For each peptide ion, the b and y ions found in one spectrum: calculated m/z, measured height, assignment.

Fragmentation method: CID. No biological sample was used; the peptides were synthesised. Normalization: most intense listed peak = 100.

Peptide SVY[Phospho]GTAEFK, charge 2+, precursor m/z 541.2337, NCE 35
187.1077	12	b2
294.1812	13	y2
423.2238	3	y3
430.1374	9	b3
487.1588	2	b4
494.2609	6	y4
497.7177	6	y8++
588.2065	1	b5
595.3086	2	y5
652.3301	16	y6
788.2863	5	b7
895.3597	100	y7
935.3546	2	b8

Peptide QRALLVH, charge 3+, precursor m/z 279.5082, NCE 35
156.0768	18	y1
184.6183	29	y3++
235.1477	41	b4++
255.1452	53	y2
354.7294	12	y6++
356.2041	12	b3
368.2292	100	y3
469.2881	6	b4

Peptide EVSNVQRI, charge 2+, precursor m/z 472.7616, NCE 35
229.1183	9	b2
288.2030	60	y2
315.1901	2	y5++
316.1503	2	b3
358.7061	34	y6++
407.2143	18	b7++
408.2403	8	y7++
416.2616	100	y3
430.1932	3	b4
515.3300	25	y4
529.2617	11	b5
629.3729	8	y5
657.3203	6	b6
716.4050	43	y6
813.4213	3	b7

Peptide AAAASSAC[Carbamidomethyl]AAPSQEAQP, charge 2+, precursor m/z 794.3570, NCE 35
285.1557	2	b4
372.1878	1	b5
459.2198	4	b6
530.2569	10	b7
659.2995	5	y6
690.2875	11	b8
756.3522	79	y7
761.3246	42	b9
827.3893	30	y8
832.3618	100	b10
898.4265	3	y9
929.4146	1	b11
1016.4466	1	b12
1058.4572	6	y10
1144.5051	9	b13
1216.5262	1	y12
1273.5477	3	b14
1303.5583	2	y13
1344.5848	9	b15
1374.5955	1	y14
1472.6434	15	b16

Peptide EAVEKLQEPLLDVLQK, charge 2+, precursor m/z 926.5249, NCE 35
275.1714	3	y2
300.1554	3	b3
388.2554	18	y3
429.1980	11	b4
463.2895	2	y8++
464.2427	4	b8++
487.3239	54	y4
512.7691	3	b9++
527.8108	2	y9++
557.2930	16	b5
569.3112	5	b10++
602.3508	39	y5
648.3821	2	y11++
670.3770	54	b6
683.3666	10	b12++
712.4296	57	y12++
715.4349	19	y6
732.9009	7	b13++
776.9509	44	y13++
789.4429	7	b14++
798.4356	46	b7
826.4851	28	y14++
828.5189	6	y7
853.4722	7	b15++
862.0037	38	y15++
1024.5310	5	b9
1054.6143	86	y9
1137.6150	10	b10
1182.6729	81	y10
1250.6991	21	b11
1295.7570	100	y11
1365.7261	43	b12
1423.8519	16	y12
1464.7944	18	b13
1552.8945	4	y13
1577.8785	19	b14
1705.9371	7	b15

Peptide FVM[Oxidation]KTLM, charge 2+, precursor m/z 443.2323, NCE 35
150.0583	15	y1
247.1441	35	b2
261.6409	1	b4++
263.1424	5	y2
312.1647	2	b5++
320.1638	1	y5++
364.1901	2	y3
368.7068	9	b6++
369.6981	12	y6++
394.1795	11	b3
492.2850	13	y4
522.2745	3	b4
623.3221	6	b5
639.3204	100	y5
736.4062	34	b6
738.3889	6	y6

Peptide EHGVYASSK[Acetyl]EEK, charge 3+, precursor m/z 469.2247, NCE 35
147.1128	5	y1
267.1088	6	b2
276.1554	18	y2
288.1554	5	y4++
293.6346	4	b5++
329.1532	87	b6++
331.6714	27	y5++
372.6692	44	b7++
375.1874	100	y6++
405.1980	25	y3
410.7060	20	y7++
416.1852	10	b8++
423.1987	4	b4
492.2376	15	y8++
501.2380	17	b9++
565.7593	13	b10++
570.2826	3	y10++
575.3035	33	y4
586.2620	19	b5
630.2806	29	b11++
638.8120	12	y11++
657.2991	55	b6
662.3356	46	y5
744.3311	9	b7
749.3676	56	y6
820.4047	4	y7
831.3632	2	b8

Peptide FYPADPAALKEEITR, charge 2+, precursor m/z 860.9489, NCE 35
311.1390	2	b2
389.2507	2	y3
518.2933	3	y4
564.3246	27	y10++
594.2559	7	b5
621.8381	7	y11++
647.3359	6	y5
657.3566	2	y12++
705.8830	100	y13++
762.3457	1	b7
775.4308	8	y6
787.4147	7	y14++
833.3828	3	b8
888.5149	6	y7
946.4669	2	b9
959.5520	4	y8
1030.5891	2	y9
1127.6418	66	y10
1242.6688	6	y11
1313.7059	3	y12
1410.7587	12	y13

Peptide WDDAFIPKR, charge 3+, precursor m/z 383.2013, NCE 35
175.1190	4	y1
200.6370	18	y3++
257.1790	7	y4++
302.1135	5	b2
303.2139	4	y2
330.7132	4	y5++
366.2318	21	y6++
400.2667	50	y3
423.7452	64	y7++
481.2587	100	y8++
513.3508	5	y4

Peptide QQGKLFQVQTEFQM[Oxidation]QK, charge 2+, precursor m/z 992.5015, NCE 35
422.2068	10	y3
550.2654	10	y4
697.3338	50	y5
826.3763	20	y6
855.4194	10	b14++
864.4429	60	y14++
919.4487	40	b15++
927.4241	50	y7
928.4722	100	y15++
929.5203	30	b8
1055.4827	60	y8
1057.5789	10	b9
1154.5510	50	y9
1282.6096	40	y10
1429.6780	50	y11
1542.7621	30	y12

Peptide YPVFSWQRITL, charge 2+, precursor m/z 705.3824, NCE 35
233.1496	15	y2
261.1234	13	b2
315.7003	2	y5++
346.2336	3	y3
360.1918	17	b3
408.7400	2	y6++
452.2560	2	y7++
502.3347	24	y4
507.2602	26	b4
525.7902	6	y8++
532.7692	41	b8++
575.3244	29	y9++
589.3113	48	b9++
594.2922	12	b5
623.8508	68	y10++
630.3933	61	y5
639.8351	65	b10++
780.3715	5	b6
816.4727	39	y6
903.5047	76	y7
908.4301	11	b7
1050.5731	100	y8
1064.5312	12	b8
1149.6415	33	y9
1177.6152	32	b9
1246.6942	5	y10
1278.6630	2	b10